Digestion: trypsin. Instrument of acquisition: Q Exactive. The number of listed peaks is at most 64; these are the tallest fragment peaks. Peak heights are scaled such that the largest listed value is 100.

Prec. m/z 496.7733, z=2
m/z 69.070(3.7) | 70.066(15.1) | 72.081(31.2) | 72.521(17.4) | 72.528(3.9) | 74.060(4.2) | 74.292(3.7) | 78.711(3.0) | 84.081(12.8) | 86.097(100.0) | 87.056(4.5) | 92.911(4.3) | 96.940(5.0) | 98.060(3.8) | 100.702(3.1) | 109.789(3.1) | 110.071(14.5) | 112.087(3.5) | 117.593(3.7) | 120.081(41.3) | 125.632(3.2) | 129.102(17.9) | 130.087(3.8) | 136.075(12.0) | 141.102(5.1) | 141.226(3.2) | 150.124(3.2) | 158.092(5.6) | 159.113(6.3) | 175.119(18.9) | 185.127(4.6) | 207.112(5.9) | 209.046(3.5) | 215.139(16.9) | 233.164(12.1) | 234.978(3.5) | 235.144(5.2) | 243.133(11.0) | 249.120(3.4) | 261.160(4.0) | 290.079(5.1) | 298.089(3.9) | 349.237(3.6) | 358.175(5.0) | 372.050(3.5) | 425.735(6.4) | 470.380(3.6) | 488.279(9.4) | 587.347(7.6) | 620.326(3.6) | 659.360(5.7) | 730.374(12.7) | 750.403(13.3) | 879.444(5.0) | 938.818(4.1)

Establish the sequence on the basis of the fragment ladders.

For the precursor at m/z 496.7733 in charge state 2+, the neutral mass is 991.532 Da.

Starting from water plus a proton (19.018), the y series reads from the C-terminus:
y1 175.119: +156.101 = R
y ion 488.279: +313.160 = a gap, not read here
y ion 587.347: +99.068 = V
y ion 750.403: +163.056 = Y
y ion 879.444: +129.041 = E
What is left from the last y ion to MH+: 113.10 = L/I

Sequence with mass gaps: LEYV{313.160}R. I and L are not distinguished.

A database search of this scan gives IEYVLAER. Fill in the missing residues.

- LAE: calculated 313.164, observed 313.160
Calculated mass 991.534 Da; observed 991.532 Da.

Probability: 0.99
Peaks accounted for: 175.119 (y_1) | 488.279 (y_4) | 587.347 (y_5) | 750.403 (y_6) | 879.444 (y_7) | 243.133 (b_2) | 158.092 (y_1-NH3) | 358.175 (y_3-NH3) | 215.139 (a_2) | 185.127 (LA internal) | 72.081 (imm(V)) | 86.097 (imm(L/I)) | 112.087 (imm(R-NH3)) | 136.075 (imm(Y))